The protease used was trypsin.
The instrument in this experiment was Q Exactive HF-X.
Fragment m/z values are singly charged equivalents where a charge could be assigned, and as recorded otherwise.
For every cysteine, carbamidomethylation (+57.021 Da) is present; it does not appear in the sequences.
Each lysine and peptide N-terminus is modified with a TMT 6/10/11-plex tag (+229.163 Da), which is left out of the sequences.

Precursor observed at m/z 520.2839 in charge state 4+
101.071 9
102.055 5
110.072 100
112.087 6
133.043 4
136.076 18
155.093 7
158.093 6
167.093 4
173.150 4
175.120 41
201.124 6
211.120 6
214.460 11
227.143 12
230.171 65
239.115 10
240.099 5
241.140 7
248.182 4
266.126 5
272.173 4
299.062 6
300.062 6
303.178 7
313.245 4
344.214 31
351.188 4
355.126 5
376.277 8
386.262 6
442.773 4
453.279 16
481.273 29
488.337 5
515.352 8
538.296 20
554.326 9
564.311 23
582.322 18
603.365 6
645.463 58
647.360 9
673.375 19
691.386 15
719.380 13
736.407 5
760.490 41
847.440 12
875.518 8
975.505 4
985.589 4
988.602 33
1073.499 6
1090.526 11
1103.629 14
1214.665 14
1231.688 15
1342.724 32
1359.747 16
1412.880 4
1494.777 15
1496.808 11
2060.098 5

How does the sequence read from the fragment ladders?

In neutral form, the 4+ precursor at m/z 520.2839 has a mass of 2077.106 Da.

Series: y; read from: C-terminus; start: water plus a proton (19.018):
y1 175.120: +156.102 = R
y3 645.463: +470.343 = perhaps K(+229.16) + L/I (order unknown)
y4 760.490: +115.027 = D
y5 875.518: +115.028 = D
y6 988.602: +113.084 = L/I
y7 1103.629: +115.027 = D
y8 1231.688: +128.059 = Q
y9 1359.747: +128.059 = Q
y10 1496.808: +137.061 = H
What is left from the last y ion to MH+: 581.31 = an unread stretch

With a proton (1.007) as the starting point, the b ladder from the N-terminus reads:
b1 344.214: +343.207 = N with the terminal +229.16
b2 481.273: +137.059 = H
b3 582.322: +101.049 = T
b4 719.380: +137.058 = H
b5 847.440: +128.060 = Q
b6 975.505: +128.065 = Q
b7 1090.526: +115.021 = D

The steps fix NHTHQQDLDD<gap 470.343>R, where a mass stands for residues that they leave open. L stands for leucine or isoleucine, which have the same mass.

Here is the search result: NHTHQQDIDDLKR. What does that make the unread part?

Gap 470.343 -> LK(+229.16) (470.342)
Total: 2077.107 Da calculated, 2077.106 Da from the precursor.

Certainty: 0.99
Ion assignments: {"101.071": "imm Q", "110.072": "imm H", "112.087": "imm R-NH3", "158.093": "y1-NH3", "175.120": "y1", "211.120": "int. HT-CO", "230.171": "intact tag", "239.115": "int. HT", "241.140": "b2^2+", "266.126": "int. HQ", "344.214": "b1", "351.188": "b4-H2O^2+", "453.279": "a2", "481.273": "b2", "515.352": "y2-NH3", "554.326": "a3", "564.311": "b3-H2O", "582.322": "b3", "645.463": "y3", "691.386": "a4", "719.380": "b4", "760.490": "y4", "847.440": "b5", "875.518": "y5", "975.505": "b6", "988.602": "y6", "1073.499": "b7-NH3", "1090.526": "b7", "1103.629": "y7", "1214.665": "y8-NH3", "1231.688": "y8", "1342.724": "y9-NH3", "1359.747": "y9", "1496.808": "y10"}